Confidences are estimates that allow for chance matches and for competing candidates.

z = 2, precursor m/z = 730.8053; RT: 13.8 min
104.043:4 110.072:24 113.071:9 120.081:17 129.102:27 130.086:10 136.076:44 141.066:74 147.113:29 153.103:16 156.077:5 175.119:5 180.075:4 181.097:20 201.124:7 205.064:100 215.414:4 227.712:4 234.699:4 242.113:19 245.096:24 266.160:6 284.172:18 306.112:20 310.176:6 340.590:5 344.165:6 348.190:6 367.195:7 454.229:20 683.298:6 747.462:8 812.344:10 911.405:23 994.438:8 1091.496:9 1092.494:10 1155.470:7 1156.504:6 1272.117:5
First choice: M(ox)GTPM(ox)VENDSGYK
Posterior probability: 0.99
Next best: none
Mods: oxidation on M1 and oxidation on M5
Calculated mass: 1459.5959 Da
Bond coverage: 9 of 12
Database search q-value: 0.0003
Observed mass: 1459.596 Da
Order not fixed by the main ion series: M1-G2, P4-M5, N8-D9
Ions assigned:
205.064	b2
141.066	b2-CH4SO
136.076	Y immonium
147.113	y1
129.102	y1-H2O
245.096	int(PM(ox))
911.405	y8
454.229	y4
306.112	b3
242.113	b3-CH4SO
130.086	y1-NH3
1092.494	y10-CH4SO isotope
812.344	y7
1091.496	y10-CH4SO
367.195	y3
310.176	y2
683.298	y6
344.165	int(PM(ox)V)

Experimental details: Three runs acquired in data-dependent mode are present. Protease used: trypsin. Fragmentation mode: HCD.